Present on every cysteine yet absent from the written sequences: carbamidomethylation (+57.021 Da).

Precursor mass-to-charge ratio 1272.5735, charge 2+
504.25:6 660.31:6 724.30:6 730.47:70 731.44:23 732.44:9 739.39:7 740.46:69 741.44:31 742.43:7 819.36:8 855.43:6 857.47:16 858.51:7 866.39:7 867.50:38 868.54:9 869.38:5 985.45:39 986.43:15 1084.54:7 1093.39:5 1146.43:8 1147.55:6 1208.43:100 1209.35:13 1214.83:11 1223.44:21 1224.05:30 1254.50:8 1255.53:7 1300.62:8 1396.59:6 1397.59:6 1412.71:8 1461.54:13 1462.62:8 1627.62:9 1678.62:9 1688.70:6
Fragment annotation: -
Proposed sequence: not identified
Measured neutral mass: 2543.132 Da

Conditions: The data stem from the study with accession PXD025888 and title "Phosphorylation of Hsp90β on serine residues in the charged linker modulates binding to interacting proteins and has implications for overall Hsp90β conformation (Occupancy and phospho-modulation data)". The origin of the sample is Homo sapiens. MS used: Orbitrap Fusion. Fragment tolerance: 0.5 m/z.